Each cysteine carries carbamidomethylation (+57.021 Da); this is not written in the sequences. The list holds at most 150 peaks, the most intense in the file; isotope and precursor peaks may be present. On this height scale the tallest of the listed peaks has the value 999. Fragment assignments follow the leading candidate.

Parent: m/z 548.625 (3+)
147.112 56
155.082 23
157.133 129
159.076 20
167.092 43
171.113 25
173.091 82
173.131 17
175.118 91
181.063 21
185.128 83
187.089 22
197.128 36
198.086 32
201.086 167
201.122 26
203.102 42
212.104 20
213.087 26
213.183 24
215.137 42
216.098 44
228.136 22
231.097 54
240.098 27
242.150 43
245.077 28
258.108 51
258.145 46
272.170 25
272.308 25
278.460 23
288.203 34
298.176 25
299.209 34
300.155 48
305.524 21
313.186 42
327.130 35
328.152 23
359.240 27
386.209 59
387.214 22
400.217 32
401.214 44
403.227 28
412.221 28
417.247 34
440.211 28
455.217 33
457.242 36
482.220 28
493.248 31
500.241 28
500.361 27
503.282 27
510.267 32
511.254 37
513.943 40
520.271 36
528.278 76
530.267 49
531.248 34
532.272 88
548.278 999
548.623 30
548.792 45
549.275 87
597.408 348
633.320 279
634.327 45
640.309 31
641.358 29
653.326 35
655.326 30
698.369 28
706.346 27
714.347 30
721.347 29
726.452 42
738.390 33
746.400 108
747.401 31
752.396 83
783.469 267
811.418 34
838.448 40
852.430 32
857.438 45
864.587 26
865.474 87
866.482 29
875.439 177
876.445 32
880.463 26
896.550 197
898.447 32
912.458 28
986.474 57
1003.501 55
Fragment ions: 147.112 is y1 | 403.227 is y3 | 532.272 is y4 | 633.320 is y5 | 746.400 is y6 | 875.439 is y7 | 1003.501 is y8 | 185.128 is b2 | 313.186 is b3 | 400.217 is b4 | 528.278 is b5 | 641.358 is b6 | 258.145 is y2-NH3 | 857.438 is y7-H2O | 986.474 is y8-NH3 | 493.248 is y8-H2O^2+ | 510.267 is b5-H2O | 511.254 is b5-NH3 | 752.396 is b7-NH3 | 157.133 is a2 | 548.623 is precursor^3+ | 634.327 is y5 iso1 | 747.401 is y6 iso1 | 876.445 is y7 iso1
Potential peptides:
1. ALQSQIQELTEQQK	0.99
Mods: none
Elemental formula: C69H118N20O26
Calculated mass: 1642.8526 Da
Matched intensity: 27%
Cleavages seen: 11 of 13
Precursor neutral mass: 1642.853 Da
Residues the ladder does not order: A1-L2

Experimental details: Source species: Arabidopsis thaliana. Digestion was done with trypsin.